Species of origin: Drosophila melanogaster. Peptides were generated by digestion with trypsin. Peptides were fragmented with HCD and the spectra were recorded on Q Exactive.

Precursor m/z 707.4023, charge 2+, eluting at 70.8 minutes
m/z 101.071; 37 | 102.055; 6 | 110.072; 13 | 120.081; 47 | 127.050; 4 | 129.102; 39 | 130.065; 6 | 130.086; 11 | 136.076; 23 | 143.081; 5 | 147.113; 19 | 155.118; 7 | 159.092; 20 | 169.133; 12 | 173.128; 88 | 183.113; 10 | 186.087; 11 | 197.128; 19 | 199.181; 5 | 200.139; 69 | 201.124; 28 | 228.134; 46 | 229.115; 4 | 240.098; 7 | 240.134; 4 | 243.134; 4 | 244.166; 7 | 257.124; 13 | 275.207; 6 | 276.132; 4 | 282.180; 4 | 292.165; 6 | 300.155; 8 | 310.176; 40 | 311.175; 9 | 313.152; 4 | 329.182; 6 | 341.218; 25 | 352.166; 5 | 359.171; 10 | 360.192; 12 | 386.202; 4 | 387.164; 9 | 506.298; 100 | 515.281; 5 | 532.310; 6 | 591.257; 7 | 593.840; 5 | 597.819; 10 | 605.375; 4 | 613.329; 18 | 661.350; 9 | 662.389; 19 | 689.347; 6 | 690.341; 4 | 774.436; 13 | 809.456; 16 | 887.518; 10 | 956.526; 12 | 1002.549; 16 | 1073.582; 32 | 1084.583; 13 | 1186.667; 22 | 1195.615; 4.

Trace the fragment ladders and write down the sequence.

Precursor m/z 707.4023, charge 2+, neutral mass 1412.790 Da.

Take water plus a proton (19.018) as the start and read the y series from the C-terminus:
y1 147.113: +128.095 = K
y2 275.207: +128.094 = K
y4 532.310: +257.103 = a gap that may be A + W, or E + Q (this step gives no order)
y5 661.350: +129.040 = E
y6 774.436: +113.086 = L/I
y7 887.518: +113.082 = L/I
y8 1002.549: +115.031 = D
y9 1073.582: +71.033 = A
y10 1186.667: +113.085 = L/I
Taking the last y ion from MH+ leaves 227.13 = a gap that may be A + R, or L/I + N, or Q + V (this step gives no order)

b ladder (N-terminus first), start = proton (1.007):
b2 228.134: +227.127 = a gap that may be A + R, or L/I + N, or Q + V (this step gives no order)
b3 341.218: +113.084 = L/I

Together the steps give <227.127>LADLLE<257.103>KK, with each open stretch written as its mass. L is written for L/I.

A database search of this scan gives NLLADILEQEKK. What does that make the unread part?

Gap 227.127 -> NL (227.127)
Gap 257.103 -> QE (257.101)
Peptide mass: 1412.787 Da (calculated).

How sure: 99%
Identified fragments: 101.071 (Q immonium); 102.055 (E immonium); 129.102 (y1-H2O); 130.086 (y1-NH3); 147.113 (y1); 200.139 (a2); 228.134 (b2); 275.207 (y2); 300.155 (internal LAD); 341.218 (b3); 386.202 (internal QEK); 515.281 (y4-NH3); 532.310 (y4); 593.840 (y10²⁺); 661.350 (y5); 774.436 (y6); 887.518 (y7); 1002.549 (y8); 1073.582 (y9); 1186.667 (y10)